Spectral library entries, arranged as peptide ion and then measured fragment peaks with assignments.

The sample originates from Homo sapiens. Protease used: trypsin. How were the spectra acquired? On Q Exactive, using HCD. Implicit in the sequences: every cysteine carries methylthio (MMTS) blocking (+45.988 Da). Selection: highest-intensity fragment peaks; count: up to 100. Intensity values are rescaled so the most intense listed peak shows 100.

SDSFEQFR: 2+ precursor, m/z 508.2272
72.081,26
74.061,4
84.044,13 imm E-H2O
84.081,22
86.097,38
87.055,14
88.040,5 imm D
92.559,3
101.071,12 imm Q
102.055,14 imm E
110.072,10
112.087,5 imm R-NH3
113.071,3
115.051,29
115.087,8
116.071,4
120.081,77 imm F
120.435,2
129.066,3
129.102,56
130.049,4
130.086,5
131.081,20
136.076,13
143.118,4
144.080,3
147.113,15
156.077,3
157.061,100
158.092,18 y1-NH3
158.964,8
162.092,4
175.071,64 a2
175.119,57 y1
185.091,3
189.103,9
201.124,3
203.066,97 b2
207.113,65 int SF-CO
217.099,4 int SF-H2O
235.108,15 int SF
240.098,8 int EQ-H2O
244.092,4
244.165,3
249.123,5 int FE-CO
258.110,5 int EQ
264.079,4
272.088,24 b3-H2O
277.118,5 int FE
290.099,14 b3
304.129,8
305.160,17 y2-NH3
314.173,4
322.188,25 y2
344.193,3
373.150,4
391.160,11
405.172,3
420.991,4
433.219,10 y3-NH3
450.245,53 y3
491.212,3
561.278,16 y4-H2O
579.202,5
579.288,91 y4
726.355,28 y5
813.386,31 y6
Chance of being right: 99%

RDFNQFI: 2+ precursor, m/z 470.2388
70.029,2
70.066,15
72.081,15
74.060,2
84.045,14 imm Q-NH3
84.081,3
86.097,29 imm L/I
87.056,2 imm N
101.072,11 imm Q
110.072,3
120.081,100 imm F
129.103,3
130.087,3
132.102,15 y1
136.075,3
147.112,2
185.056,2
187.144,8
201.123,3
215.139,13
220.973,8
226.082,2
255.085,2
267.127,6 b4^2+
270.146,2
272.135,10 b2
279.170,2 y2
284.972,2
327.082,2
373.665,3
419.202,18 b3
505.258,2
533.244,20 b4
550.270,11
633.311,13 a5
644.279,2 b5-NH3
661.307,13 b5
Chance of being right: 95%

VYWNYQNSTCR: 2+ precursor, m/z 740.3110
119.049,2
130.065,8
132.081,8
136.076,93 imm Y
159.092,100 imm W
167.055,3
169.075,2
170.060,9
175.119,9 y1
181.095,2
187.086,5
191.080,10
214.098,8
235.122,3
235.144,41 a2
250.119,3
256.107,2
263.138,10 b2
284.103,19
299.061,8
301.128,12 int WN
307.090,3 y2-NH3
316.263,2
322.155,9 int YW-CO
324.115,5 y2
332.159,2
350.150,9 int YW
359.026,5
402.145,2
404.198,3
425.164,3 y3
447.164,3
464.191,6 int YWN
512.197,10 y4
609.208,5 y5-NH3
626.237,21 y5
736.284,2 y6-H2O
737.270,11 y6-NH3
754.298,23 y6
917.359,28 y7
1014.366,6 y8-NH3
1015.386,2
1031.207,2
1031.404,35 y8
1042.360,2
1043.379,2
1200.459,3 y9-NH3
1217.479,17 y9
Chance of being right: 99%

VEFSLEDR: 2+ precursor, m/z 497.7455
70.066,17
71.086,4
72.081,100 imm V
74.061,7
84.045,10 imm E-H2O
84.081,9
85.101,4
86.097,71 imm L/I
101.060,4
101.071,4
102.055,25 imm E
110.072,25
112.087,2 imm R-NH3
116.071,2
118.087,19
120.081,32 imm F
129.054,2
129.102,8
130.086,2
136.075,12
138.066,1
147.065,5
147.113,5
155.118,2
157.109,1 y1-H2O
158.092,6 y1-NH3
159.077,2
164.119,1
166.061,4
166.086,10
171.077,2
173.129,5
175.105,2
175.119,25 y1
182.081,2
183.112,6
187.144,14
197.129,4
199.071,2
201.123,41 a2
207.113,2 int FS-CO
215.138,6 int LE-CO
225.098,7
229.118,19 b2
231.169,2
235.108,2 int FS
237.135,4
243.133,2 int LE
247.110,4
249.121,2
261.160,1
262.139,1
273.119,4 y2-NH3
290.145,18 y2
314.134,2
348.166,5
366.176,14
384.153,2
419.188,7 y3
425.214,4
435.194,2
453.209,15
472.283,3
520.209,1
532.273,8 y4
619.302,17 y5
633.304,1
635.350,2
748.326,4
766.368,19 y6
895.408,2 y7
Chance of being right: 99%

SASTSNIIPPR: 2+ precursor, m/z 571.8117
84.045,31
84.081,59
86.097,83 imm L/I
87.055,8 imm N
101.071,28
102.055,24
105.066,6
110.072,31
116.071,8
120.081,100
128.106,6
129.102,96
130.086,22
131.081,27 a2
136.075,25
147.113,46
158.093,8 y1-NH3
158.964,80
159.076,37 b2
164.920,7
171.076,9
171.113,6
173.128,96
175.119,49 y1
176.107,33
181.061,8
187.071,6
189.086,7
201.123,11
213.087,12
215.138,7
216.099,7
217.081,13
221.128,12
226.156,7
231.114,11
244.165,31
272.171,6 y2
276.162,8
288.202,8
298.919,9
300.919,10
363.188,7
369.223,74 y3
376.901,9
475.292,8
482.309,41 y4
595.394,9 y5
603.325,8
617.287,33
693.942,8
709.437,10 y6
767.396,9
Chance of being right: 99%